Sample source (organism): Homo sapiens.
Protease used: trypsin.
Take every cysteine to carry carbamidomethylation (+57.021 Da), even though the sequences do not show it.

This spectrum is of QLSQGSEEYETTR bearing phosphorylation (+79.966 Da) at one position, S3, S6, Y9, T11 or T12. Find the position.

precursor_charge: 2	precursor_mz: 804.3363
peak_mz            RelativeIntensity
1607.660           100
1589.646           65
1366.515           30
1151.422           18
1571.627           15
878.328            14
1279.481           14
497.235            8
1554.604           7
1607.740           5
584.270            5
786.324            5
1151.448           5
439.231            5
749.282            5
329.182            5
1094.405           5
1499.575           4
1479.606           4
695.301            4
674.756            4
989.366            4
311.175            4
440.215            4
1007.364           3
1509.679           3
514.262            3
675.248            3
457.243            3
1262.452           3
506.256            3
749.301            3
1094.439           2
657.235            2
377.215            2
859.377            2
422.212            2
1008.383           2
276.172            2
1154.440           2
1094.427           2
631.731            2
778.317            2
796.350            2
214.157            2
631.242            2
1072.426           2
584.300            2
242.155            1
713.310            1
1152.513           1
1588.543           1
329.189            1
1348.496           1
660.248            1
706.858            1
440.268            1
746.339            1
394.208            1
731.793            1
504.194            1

When tested against y3+ at 377.215 and y4+ at 506.256, the placement at Y9 holds and the placement at T11 does not. y5+ at 749.282, y6+ at 878.328 and y7+ at 1007.364 can be matched with the modification on Y9, but not with it on S6. ion(s): y3+ at 377.215 and y4+ at 506.256 | fits: Y9 | does not fit: T12. The site is Y9, that is, QLSQGSEEY[Phospho]ETTR.

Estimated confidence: very strong
Labelled peaks: 377.215 y3+ +TTR; 506.256 y4+ +E; 749.282 y5+ +Y[Phospho]; 878.328 y6+ +E; 1007.364 y7+ +E; 504.194 y7++; 1094.405 y8+ +S; 1151.422 y9+ +G; 1279.481 y10+ +Q; 1366.515 y11+ +S; 1479.606 y12+ +L; 329.182 b3+ +QLS; 457.243 b4+ +Q; 514.262 b5+ +G; 859.377 b8+ +SEE; 989.366 y7-H2O+; 1262.452 y10-NH3+; 631.242 y10-H2O++; 631.731 y10-NH3++; 1348.496 y11-H2O+; 674.756 y11-H2O++; 675.248 y11-NH3++; 731.793 y12-NH3++; 311.175 b3-H2O+; 439.231 b4-H2O+; 440.215 b4-NH3+; 497.235 b5-NH3+; 584.270 b6-NH3+; 713.310 b7-NH3+; 214.157 a2+; 1607.660 parent+